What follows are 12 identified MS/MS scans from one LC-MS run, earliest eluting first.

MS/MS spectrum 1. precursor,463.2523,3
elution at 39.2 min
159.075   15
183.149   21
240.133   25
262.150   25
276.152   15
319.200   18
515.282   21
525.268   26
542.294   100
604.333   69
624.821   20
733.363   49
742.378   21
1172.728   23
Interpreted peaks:
  276.152 y2 +EK
  604.333 y5 +AEK
  733.363 y6 +E
  542.294 b5
  515.282 y4-18
  525.268 b5-17
Rank 1: KAVENLEAEKEK (0.90)
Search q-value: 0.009
Residues the ladder does not order: K1-N5, A8-K10, E11-K12

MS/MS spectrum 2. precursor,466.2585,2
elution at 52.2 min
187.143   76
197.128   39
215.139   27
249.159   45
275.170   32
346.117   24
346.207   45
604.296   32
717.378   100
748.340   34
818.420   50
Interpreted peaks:
  275.170 y2 +QK
  346.207 y3 +A
  604.296 y5 +EE
  717.378 y6 +I
  818.420 y7 +T
  215.139 b2 +IT
  197.128 b2-18
  187.143 a2
Rank 1: ITIEEAQK (0.99)
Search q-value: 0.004
Residues the ladder does not order: Q7-K8

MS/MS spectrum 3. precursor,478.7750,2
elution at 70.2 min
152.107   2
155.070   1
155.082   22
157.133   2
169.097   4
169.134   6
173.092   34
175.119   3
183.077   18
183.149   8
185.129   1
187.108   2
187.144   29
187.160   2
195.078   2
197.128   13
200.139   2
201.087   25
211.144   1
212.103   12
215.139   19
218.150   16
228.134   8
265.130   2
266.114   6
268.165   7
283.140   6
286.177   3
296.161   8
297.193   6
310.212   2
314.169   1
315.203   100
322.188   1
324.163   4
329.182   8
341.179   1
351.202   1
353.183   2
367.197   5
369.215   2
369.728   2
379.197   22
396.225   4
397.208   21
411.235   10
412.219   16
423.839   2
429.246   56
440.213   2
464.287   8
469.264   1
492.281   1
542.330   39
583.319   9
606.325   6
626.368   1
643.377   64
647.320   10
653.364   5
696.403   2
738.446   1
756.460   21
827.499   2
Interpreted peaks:
  218.150 y2 +AK
  315.203 y3 +P
  429.246 y4 +N
  542.330 y5 +I
  643.377 y6 +T
  756.460 y7 +L
  827.499 y8 +A
  201.087 b2 +EA
  314.169 b3 +L
  200.139 y2-18
  297.193 y3-18
  411.235 y4-18
  412.219 y4-17
  738.446 y7-18
  369.728 y7-18^2+
  183.077 b2-18
  296.161 b3-18
  397.208 b4-18
  173.092 a2
  286.177 a3
  157.133 internal-AL-28
  169.097 internal-PA
  185.129 internal-AL
  187.144 internal-LT-28
  197.128 internal-LT-18
  212.103 internal-NP
  215.139 internal-LT
  228.134 internal-IN
  283.140 internal-NPA
  329.182 internal-TIN
  396.225 internal-INPA
Rank 1: EALTINPAK (0.99)
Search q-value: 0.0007
Residues the ladder does not order: A8-K9

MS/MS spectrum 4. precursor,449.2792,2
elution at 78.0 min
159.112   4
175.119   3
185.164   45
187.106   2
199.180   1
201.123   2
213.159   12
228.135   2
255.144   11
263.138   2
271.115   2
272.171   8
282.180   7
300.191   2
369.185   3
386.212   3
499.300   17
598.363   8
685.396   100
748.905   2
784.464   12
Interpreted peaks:
  175.119 y1 +R
  272.171 y2 +P
  386.212 y3 +N
  499.300 y4 +I
  598.363 y5 +V
  685.396 y6 +S
  784.464 y7 +V
  213.159 b2 +IV
  300.191 b3 +S
  255.144 y2-17
  369.185 y3-17
  282.180 b3-18
  185.164 a2
  159.112 internal-VS-28
  187.106 internal-VS
  228.135 internal-IN
Rank 1: IVSVINPR (0.99)
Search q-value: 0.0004
Residues the ladder does not order: none

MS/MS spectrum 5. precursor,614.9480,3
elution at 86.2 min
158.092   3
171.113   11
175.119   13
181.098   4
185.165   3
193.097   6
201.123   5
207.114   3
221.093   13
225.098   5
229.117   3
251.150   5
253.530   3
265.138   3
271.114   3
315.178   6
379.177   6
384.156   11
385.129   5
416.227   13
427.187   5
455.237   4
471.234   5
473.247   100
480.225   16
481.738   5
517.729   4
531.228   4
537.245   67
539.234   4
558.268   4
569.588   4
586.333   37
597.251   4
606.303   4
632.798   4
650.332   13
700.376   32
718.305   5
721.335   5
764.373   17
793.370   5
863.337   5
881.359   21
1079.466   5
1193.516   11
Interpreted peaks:
  175.119 y1 +R
  379.177 y3 +GM[Oxidation]
  480.225 y4 +T
  537.245 y5 +G
  650.332 y6 +L
  764.373 y7 +N
  481.738 y9^2+ +PT
  221.093 b2 +YG
  384.156 b3 +Y
  721.335 b6 +LHS
  881.359 b7 +C[Carbamidomethyl]
  1079.466 b9 +PT
  1193.516 b10 +N
  597.251 b10^2+
  158.092 y1-17
  315.178 y3-64
  416.227 y4-64
  473.247 y5-64
  586.333 y6-64
  700.376 y7-64
  531.228 b9-18^2+
  193.097 a2
  171.113 internal-LG
  225.098 internal-HS
  251.150 internal-LH
  385.129 internal-HSC[Carbamidomethyl]
  471.234 internal-GYLH
Rank 1: YGYLHSC[Carbamidomethyl]PTNLGTGM[Oxidation]R (0.99)
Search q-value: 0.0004
Residues the ladder does not order: Y1-G2, L4-S6, P8-T9, G14-M15

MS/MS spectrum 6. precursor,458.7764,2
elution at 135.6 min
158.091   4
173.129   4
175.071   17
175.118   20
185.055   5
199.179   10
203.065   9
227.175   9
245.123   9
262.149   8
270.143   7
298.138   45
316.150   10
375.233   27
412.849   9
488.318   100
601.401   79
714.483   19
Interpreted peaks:
  175.118 y1 +R
  262.149 y2 +S
  375.233 y3 +L
  488.318 y4 +L
  601.401 y5 +L
  714.483 y6 +L
  203.065 b2 +DS
  316.150 b3 +L
  158.091 y1-17
  245.123 y2-17
  185.055 b2-18
  298.138 b3-18
  175.071 a2
  199.179 internal-LL-28
  227.175 internal-LL
Rank 1: DSLLLLSR (0.99)
Residues the ladder does not order: D1-S2

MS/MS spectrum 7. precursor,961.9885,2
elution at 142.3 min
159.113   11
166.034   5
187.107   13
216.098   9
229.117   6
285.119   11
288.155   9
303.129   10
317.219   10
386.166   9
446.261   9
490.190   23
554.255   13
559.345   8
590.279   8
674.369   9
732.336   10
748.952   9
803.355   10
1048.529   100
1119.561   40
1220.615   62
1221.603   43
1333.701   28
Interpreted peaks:
  317.219 y3 +AVK
  446.261 y4 +E
  559.345 y5 +L
  674.369 y6 +D
  1048.529 y9 +PYN
  1119.561 y10 +A
  1220.615 y11 +T
  1333.701 y12 +L
  187.107 b2 +SV
  288.155 b3 +T
  590.279 b6 +SNT
  159.113 a2
  216.098 internal-NT
  229.117 internal-DL
  285.119 internal-TSN-18
  303.129 internal-TSN
  490.190 internal-PYND
Rank 1: SVTSNTLTAPYNDLEAVK (0.99)
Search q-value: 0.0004
Residues the ladder does not order: S1-V2, S4-T6, P10-N12, A16-K18

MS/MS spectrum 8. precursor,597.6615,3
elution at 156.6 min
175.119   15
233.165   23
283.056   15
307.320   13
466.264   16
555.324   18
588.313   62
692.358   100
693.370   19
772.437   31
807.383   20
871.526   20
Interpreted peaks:
  466.264 y4
  692.358 y6 +PE
  807.383 y7 +D
  588.313 b5
  772.437 b7 +LA
  693.370 y13-17^2+
Rank 1: KM[Oxidation]LAQLAVLDPETFAK (0.90)
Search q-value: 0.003
Residues the ladder does not order: K1-Q5, L6-A7, V8-L9, P11-E12, T13-K16

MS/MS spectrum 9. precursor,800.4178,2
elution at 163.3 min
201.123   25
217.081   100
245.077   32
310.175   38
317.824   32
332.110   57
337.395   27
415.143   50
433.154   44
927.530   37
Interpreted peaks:
  310.175 y2 +YK
  217.081 b2 +TD
  332.110 b3 +D
  433.154 b4 +T
  415.143 b4-18
Rank 1: TDDTLQLDKLFYK (0.90)
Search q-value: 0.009
Residues the ladder does not order: T1-D2, L5-F11, Y12-K13

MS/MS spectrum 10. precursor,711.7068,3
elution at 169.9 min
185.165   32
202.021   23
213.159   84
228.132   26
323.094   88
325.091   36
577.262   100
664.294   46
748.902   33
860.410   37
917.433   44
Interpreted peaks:
  577.262 y5
  664.294 y6 +S
  860.410 y8 +PV
  917.433 y9 +G
  213.159 b2 +VL
  185.165 a2
  228.132 internal-VQ
Rank 1: VLTPGGFFVVQAGPVSPGEM[Oxidation]K (0.90)
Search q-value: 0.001
Residues the ladder does not order: V1-L2, T3-A12, P14-V15, P17-K21

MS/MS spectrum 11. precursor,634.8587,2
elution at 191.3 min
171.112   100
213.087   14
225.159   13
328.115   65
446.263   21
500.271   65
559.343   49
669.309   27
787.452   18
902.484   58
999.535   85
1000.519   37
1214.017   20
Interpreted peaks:
  446.263 y4
  559.343 y5 +L
  787.452 y7 +DI
  902.484 y8 +D
  999.535 y9 +P
  500.271 y9^2+
  171.112 b2 +GI
  213.087 internal-PD
  328.115 internal-PDD
  669.309 internal-PDDILD
Rank 1: GIVPDDILDALK (0.99)
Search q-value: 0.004
Residues the ladder does not order: G1-I2, D6-I7, D9-K12

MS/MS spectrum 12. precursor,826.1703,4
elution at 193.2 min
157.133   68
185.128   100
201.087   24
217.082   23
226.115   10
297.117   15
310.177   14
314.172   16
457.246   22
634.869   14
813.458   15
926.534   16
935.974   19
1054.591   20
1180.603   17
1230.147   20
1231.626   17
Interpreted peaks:
  310.177 y2 +YK
  457.246 y3 +F
  813.458 y6 +DKL
  926.534 y7 +L
  1054.591 y8 +Q
  634.869 y10^2+ +TL
  935.974 y15^2+
  1230.147 y20^2+
  185.128 b2 +IA
  314.172 b3 +E
  157.133 a2
  201.087 internal-AE
  217.082 internal-ES
Rank 1: IAESEGQQTFNILDRTDDTLQLDKLFYK (0.90)
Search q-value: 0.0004
Residues the ladder does not order: I1-A2, S4-Q8, T9-L13, D14-D18, T19-L20, D23-L25, Y27-K28

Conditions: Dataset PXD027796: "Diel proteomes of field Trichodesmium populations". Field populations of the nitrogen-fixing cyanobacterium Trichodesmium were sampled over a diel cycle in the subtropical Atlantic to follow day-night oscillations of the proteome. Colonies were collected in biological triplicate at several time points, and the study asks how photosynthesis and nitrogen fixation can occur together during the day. Recorded for this sample: organism: Trichodesmium; material: colonies of mixed morphology; setting: open ocean surface, subtropical Atlantic; extract: SDS protein extract, tryptic digest. Proteins were subjected to digestion with trypsin. Recorded on Q Exactive HF.